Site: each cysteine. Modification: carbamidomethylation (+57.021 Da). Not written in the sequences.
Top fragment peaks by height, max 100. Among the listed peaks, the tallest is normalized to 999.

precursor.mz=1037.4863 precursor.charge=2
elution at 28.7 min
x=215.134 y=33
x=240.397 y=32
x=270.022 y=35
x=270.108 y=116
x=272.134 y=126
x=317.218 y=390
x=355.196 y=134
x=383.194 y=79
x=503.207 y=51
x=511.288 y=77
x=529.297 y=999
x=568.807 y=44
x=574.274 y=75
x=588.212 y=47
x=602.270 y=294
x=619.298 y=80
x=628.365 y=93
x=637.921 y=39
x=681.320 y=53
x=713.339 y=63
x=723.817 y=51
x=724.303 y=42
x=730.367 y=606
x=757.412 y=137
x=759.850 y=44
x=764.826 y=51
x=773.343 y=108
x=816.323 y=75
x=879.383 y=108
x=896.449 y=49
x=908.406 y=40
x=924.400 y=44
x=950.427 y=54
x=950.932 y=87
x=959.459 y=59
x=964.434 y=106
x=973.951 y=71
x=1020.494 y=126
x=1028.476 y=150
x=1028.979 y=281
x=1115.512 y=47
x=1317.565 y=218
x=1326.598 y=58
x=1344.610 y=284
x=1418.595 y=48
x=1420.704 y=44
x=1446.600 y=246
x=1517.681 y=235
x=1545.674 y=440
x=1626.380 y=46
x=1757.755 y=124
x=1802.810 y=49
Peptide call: RDCAVKPCQSDEVPDGIK, secure, 99%
Mods: only the fixed ones | Error: -1.9 ppm | Backbone bonds with an ion: 10 of 17 | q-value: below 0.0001 | Protein: ERO1-like protein alpha (ERO1A, Q96HE7) | Protein positions: 97-114 | Organism: Homo sapiens
Ions assigned: int PDG = 270.108, b2 = 272.134, y3 = 317.218, int PDGI = 383.194, b4 = 503.207, y5-H2O = 511.288, y5 = 529.297, a5 = 574.274, int PCQSD = 588.212, b5 = 602.270, y6 = 628.365, b6-NH3 = 713.339, b12²⁺ = 723.817, b6 = 730.367, y7 = 757.412, b13-NH3²⁺ = 764.826, b13²⁺ = 773.343, b15²⁺ = 879.383, y17-H2O²⁺ = 950.427, y17-NH3²⁺ = 950.932, y9 = 959.459, b17²⁺ = 964.434, precursor-H2O²⁺ = 1028.476, precursor-NH3²⁺ = 1028.979, b9 = 1115.512, b11 = 1317.565, y12-H2O = 1326.598, y12 = 1344.610, b12 = 1446.600, a13 = 1517.681, b13 = 1545.674, b15 = 1757.755

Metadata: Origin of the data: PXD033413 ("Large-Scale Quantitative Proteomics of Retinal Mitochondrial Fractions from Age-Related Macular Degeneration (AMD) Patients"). organism=Homo sapiens. Experimental condition: material: retinal pigment epithelium, organelle-enriched fraction; clinical group: no AMD (Minnesota Grading System stage 1). Enzyme: trypsin. The spectra were recorded on Orbitrap Fusion Lumos.